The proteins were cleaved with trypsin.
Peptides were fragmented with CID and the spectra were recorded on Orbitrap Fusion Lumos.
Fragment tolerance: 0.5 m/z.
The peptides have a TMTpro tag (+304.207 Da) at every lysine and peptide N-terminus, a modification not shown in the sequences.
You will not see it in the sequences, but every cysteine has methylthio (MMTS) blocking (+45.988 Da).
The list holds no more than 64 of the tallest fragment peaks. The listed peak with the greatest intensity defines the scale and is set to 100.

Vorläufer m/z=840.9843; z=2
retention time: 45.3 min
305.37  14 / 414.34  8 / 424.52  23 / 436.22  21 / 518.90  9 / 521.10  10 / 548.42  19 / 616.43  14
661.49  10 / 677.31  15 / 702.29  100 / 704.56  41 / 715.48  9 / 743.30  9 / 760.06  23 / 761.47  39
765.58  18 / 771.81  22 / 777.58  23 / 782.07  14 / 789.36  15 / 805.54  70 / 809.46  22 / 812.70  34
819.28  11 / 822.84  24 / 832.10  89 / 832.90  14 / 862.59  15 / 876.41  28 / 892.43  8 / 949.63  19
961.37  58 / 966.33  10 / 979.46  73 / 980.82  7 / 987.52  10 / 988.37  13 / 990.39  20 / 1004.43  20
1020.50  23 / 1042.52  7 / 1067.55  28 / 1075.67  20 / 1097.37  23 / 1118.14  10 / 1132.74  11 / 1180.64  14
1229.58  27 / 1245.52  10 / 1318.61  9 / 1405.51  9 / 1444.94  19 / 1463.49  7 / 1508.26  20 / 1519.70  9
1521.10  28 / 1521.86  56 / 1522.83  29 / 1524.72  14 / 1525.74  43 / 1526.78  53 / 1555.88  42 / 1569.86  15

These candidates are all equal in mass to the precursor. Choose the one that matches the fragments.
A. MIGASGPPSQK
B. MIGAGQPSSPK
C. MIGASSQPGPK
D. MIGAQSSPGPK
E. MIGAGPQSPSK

D

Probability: 99%
Ions assigned:
548.42 y2+
702.29 y4+
789.36 y5+
876.41 y6+
1004.43 y7+
1075.67 y8+
1132.74 y9+
1245.52 y10+
436.22 b1+
677.31 b4+
805.54 b5+
892.43 b6+
979.46 b7+
987.52 y7-NH3+
961.37 b7-H2O+
521.10 a2+
832.10 p-H2O++